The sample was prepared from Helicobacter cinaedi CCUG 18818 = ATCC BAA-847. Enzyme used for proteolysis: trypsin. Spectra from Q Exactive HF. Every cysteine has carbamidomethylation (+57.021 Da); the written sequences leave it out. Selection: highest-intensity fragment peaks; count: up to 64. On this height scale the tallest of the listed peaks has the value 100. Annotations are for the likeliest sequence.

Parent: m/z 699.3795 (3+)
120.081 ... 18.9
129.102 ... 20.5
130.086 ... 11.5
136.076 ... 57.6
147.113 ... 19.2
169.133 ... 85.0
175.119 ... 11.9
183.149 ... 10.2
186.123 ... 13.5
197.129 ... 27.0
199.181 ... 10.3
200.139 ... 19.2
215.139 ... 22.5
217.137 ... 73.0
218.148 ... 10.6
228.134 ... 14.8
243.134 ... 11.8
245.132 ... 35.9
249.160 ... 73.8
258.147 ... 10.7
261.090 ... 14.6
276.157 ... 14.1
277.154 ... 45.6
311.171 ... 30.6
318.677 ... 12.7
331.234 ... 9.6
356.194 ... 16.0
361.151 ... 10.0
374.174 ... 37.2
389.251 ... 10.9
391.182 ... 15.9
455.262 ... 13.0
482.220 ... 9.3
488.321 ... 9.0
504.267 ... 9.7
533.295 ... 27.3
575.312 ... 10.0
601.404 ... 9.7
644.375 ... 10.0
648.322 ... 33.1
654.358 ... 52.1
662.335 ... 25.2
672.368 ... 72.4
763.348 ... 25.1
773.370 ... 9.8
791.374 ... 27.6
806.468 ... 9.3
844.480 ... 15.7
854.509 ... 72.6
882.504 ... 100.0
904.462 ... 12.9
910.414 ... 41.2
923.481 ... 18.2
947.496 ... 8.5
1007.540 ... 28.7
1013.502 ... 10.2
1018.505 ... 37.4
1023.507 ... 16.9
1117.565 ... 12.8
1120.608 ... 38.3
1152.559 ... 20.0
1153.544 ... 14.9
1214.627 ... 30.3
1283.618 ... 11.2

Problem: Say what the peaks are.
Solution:
  147.11 y1 +K
  276.16 y2 +E
  391.18 y3 +D
  504.27 y4 +L
  662.34 y6 +SA
  791.37 y7 +E
  904.46 y8 +I
  1018.51 y9 +N
  1117.57 y10 +V
  1214.63 y11 +P
  672.37 b6
  882.50 b8 +PL
  129.10 y1-H2O
  130.09 y1-NH3
  258.15 y2-H2O
  773.37 y7-H2O
  654.36 b6-H2O
  644.38 b12-H2O(2+)
  854.51 a8
  311.17 internal-PVN

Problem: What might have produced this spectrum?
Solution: RIVESSPLPVNIESALDEK, firm